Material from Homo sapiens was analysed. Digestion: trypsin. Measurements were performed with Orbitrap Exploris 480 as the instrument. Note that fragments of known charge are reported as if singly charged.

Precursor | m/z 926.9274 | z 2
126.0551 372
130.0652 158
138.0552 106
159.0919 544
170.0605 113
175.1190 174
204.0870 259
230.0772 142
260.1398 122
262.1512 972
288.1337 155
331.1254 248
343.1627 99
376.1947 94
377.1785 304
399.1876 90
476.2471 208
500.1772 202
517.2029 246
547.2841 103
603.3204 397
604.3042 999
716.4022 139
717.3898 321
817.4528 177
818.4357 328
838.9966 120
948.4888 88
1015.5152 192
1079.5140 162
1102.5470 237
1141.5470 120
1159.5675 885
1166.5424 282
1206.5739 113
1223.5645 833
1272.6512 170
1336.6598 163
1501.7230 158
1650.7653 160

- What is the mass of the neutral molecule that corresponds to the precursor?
  With 1.00728 as the proton mass, (m/z − 1.00728) × 2 = 1851.840 Da.

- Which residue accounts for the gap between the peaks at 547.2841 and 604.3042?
  Difference 57.0201, in line with glycine (G) (residue mass 57.0215).

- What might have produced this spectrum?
  - WTNDLGSNM[Oxidation]TIGAVN[Deamidated]SR | 99%

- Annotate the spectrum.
  y6+: 604.3042
y2+: 262.1512
y12-CH4SO+: 1159.5675
y12+: 1223.5645
immonium W: 159.0919
y8+: 818.4357
y7+: 717.3898
y3+: 377.1785
y11+: 1166.5424
TND internal: 331.1254
b4+: 517.2029
y11-CH4SO+: 1102.5470
y4+: 476.2471
b4-NH3+: 500.1772
y10-CH4SO+: 1015.5152
y1+: 175.1190
y13-CH4SO+: 1272.6512
y13+: 1336.6598
y10+: 1079.5140
y15-CH4SO+: 1501.7230
b2+: 288.1337
ND internal: 230.0772
a2+: 260.1398
y5+: 547.2841
NDL internal: 343.1627